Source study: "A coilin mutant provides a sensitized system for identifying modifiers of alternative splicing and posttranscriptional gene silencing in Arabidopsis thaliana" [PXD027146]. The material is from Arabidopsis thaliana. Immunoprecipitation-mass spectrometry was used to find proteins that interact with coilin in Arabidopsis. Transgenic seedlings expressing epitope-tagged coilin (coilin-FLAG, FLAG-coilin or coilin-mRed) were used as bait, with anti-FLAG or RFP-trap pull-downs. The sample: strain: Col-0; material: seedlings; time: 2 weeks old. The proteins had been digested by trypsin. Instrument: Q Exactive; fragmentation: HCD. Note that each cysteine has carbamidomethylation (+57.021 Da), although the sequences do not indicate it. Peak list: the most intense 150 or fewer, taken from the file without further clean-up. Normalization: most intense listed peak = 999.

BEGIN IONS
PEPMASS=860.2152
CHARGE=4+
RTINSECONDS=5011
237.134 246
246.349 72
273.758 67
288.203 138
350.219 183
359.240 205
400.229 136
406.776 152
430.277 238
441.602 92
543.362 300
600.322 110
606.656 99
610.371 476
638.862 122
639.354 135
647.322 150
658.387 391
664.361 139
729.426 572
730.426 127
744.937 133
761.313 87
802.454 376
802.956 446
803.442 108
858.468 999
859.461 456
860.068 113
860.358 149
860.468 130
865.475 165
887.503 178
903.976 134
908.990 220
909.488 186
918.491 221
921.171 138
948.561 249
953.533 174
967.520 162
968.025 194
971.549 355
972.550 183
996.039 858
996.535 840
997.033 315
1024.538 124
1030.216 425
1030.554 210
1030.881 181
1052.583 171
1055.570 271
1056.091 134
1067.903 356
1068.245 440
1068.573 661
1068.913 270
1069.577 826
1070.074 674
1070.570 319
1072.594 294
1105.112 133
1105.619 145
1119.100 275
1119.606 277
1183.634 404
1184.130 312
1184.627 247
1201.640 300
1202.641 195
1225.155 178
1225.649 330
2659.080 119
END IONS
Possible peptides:
* IRVHILTDGRDVLDGSSVGFVETLEADLAALR (confidence 99%)
PTMs: none | Molecular formula: C150H249N43O49 | Theoretical neutral mass: 3436.8314 Da | Bonds covered: 17 of 31 | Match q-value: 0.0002 | Precursor neutral mass: 3436.832 Da
Labelled peaks:
- 858.468: y8
- 996.039: b19++
- 996.535: b19++ iso1
- 1069.577: b20++
- 1070.074: b20++ iso1
- 729.426: y7
- 802.956: b14++ iso1
- 1183.634: b22++
- 658.387: y6
- 802.454: b14++
- 971.549: y9
- 1225.649: b23-NH3++
- 1070.570: b20++ iso2
- 997.033: b19++ iso2
- 1184.130: b22++ iso1
- 1201.640: y11
- 543.362: y5
- 1072.594: y10
- 1119.606: b21++ iso1
- 1119.100: b21++
- 1055.570: y10-NH3
- 948.561: b8
- 1184.627: b22++ iso2
- 237.134: internal VH
- 430.277: y4
- 908.990: b17-H2O++
- 359.240: y3
- 1202.641: y11 iso1
- 968.025: b18++ iso1
- 909.488: b17-H2O++ iso1
- 350.219: internal VHI
- 972.550: y9 iso1
- 1225.155: b23-H2O++
- 953.533: y9-H2O
- 865.475: b16-H2O++
- 967.520: b18++
- 664.361: b19+++
- 288.203: y2
- 744.937: b13++
- 730.426: y7 iso1
- 638.862: b11++